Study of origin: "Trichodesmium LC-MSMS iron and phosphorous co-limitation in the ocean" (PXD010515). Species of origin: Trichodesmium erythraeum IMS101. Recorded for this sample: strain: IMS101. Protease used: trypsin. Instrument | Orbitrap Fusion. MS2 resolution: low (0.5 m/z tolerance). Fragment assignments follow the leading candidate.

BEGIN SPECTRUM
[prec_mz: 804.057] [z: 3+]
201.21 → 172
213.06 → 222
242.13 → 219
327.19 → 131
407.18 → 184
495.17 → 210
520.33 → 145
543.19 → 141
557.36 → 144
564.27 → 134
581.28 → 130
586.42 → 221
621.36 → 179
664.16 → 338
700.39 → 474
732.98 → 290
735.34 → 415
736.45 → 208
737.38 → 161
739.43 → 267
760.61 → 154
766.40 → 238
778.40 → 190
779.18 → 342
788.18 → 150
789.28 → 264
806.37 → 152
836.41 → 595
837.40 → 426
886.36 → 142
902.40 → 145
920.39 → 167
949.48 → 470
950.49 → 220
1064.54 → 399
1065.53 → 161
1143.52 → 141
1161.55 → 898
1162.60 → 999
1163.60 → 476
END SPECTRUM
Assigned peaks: 407.18 -> y3 | 520.33 -> y4 | 621.36 -> y5 | 735.34 -> y6 | 836.41 -> y7 | 949.48 -> y8 | 1064.54 -> y9 | 1161.55 -> y10 | 581.28 -> y10++ | 242.13 -> b2 | 920.39 -> b8 | 788.18 -> b14++ | 1143.52 -> y10-H2O | 902.40 -> b8-H2O | 779.18 -> b14-H2O++ | 886.36 -> b16-H2O++ | 736.45 -> y6 isotope | 950.49 -> y8 isotope | 1065.53 -> y9 isotope
Peptide candidates:
  LQANNTYDLSEPDLTNTLMTR, probability 0.99
Modifications: none; Molecular formula: C101H164N28O38S; Monoisotopic mass: 2409.1482 Da; Explained intensity: 48%; Bonds covered: 10 of 20; Protein match: Carbohydrate-selective porin OprB (Tery_0838, Q117S3); Precursor neutral mass: 2409.149 Da; Order not fixed by the main ion series: L1-Q2, A3-D8, L9-E11, M19-R21